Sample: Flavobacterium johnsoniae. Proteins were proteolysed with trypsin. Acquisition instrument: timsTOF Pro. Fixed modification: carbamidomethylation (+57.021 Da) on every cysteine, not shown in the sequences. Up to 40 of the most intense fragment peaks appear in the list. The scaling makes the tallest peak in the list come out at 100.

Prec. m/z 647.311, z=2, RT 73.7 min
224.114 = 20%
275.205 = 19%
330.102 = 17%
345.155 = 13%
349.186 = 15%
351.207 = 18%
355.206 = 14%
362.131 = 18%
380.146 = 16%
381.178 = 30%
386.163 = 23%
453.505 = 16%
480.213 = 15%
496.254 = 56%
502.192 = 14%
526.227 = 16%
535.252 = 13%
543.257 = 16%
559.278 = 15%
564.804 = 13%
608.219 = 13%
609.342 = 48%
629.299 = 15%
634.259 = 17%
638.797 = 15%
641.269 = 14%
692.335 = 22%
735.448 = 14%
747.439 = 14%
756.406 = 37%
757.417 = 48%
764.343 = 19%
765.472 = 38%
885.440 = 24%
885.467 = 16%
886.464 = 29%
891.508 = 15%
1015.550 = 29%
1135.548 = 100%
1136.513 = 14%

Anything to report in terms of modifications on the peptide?
None to report.

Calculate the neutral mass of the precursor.
The expression (m/z − 1.00728) × 2 evaluates to 1292.607 Da.

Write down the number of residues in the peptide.
Residue count: 11.

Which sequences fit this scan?
  GTSYEFLFMAK [0.99]

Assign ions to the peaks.
349.19  y3
496.25  y4
609.34  y5
756.41  y6
885.47  y7
1135.55  y9
559.28  y9-H2O++
638.80  prec-NH3++
362.13  int SYE-H2O
380.15  int SYE

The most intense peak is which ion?
m/z 1135.548 = y9; the last 9 residues (SYEFLFMAK), charge 1+.